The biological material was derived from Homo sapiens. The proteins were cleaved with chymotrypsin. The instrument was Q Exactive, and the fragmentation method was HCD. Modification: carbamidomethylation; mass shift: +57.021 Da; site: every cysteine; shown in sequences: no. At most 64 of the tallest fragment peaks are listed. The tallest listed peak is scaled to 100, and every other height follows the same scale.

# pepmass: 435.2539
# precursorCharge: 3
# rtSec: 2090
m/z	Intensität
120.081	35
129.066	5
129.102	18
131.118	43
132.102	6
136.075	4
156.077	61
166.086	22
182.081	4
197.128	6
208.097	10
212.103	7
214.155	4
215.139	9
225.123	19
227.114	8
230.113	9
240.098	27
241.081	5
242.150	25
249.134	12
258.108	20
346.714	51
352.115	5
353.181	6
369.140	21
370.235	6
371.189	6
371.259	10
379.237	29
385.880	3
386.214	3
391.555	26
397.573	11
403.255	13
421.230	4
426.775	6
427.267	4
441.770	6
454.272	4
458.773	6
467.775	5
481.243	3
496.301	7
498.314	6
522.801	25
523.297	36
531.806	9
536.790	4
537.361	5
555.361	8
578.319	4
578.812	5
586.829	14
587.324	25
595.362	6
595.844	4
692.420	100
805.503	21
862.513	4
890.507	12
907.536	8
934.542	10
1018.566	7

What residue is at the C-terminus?
Histidine (H)

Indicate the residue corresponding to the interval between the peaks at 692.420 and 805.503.
Here the gap is 113.083, a match for leucine or isoleucine (L/I) with its residue mass of 113.084.

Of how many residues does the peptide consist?
Residue count: 11.

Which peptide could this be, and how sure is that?
LQQELPVRIAH
Estimated confidence: 0.99

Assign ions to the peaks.
y1 156.077 | internal PV 197.128 | a2 214.155 | b2-17 225.123 | y2 227.114 | internal QE-28 230.113 | internal QE-18 240.098 | b2 242.150 | internal QE 258.108 | y6^2 346.714 | b3-17 353.181 | internal QEL 371.189 | y7^2 403.255 | y8-18^2 458.773 | y8^2 467.775 | b4-18 481.243 | y4 496.301 | y9-18^2 522.801 | y9-17^2 523.297 | y9^2 531.806 | y10-18^2 586.829 | y10-17^2 587.324 | y5 595.362 | y6 692.420 | y7 805.503 | y8 934.542

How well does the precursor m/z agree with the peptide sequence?
m/z calculated: 435.2542. Resulting error: -0.7 ppm.

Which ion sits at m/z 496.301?
The ion at m/z 496.301 is y4, corresponding to the last 4 residues (RIAH), charge 1+.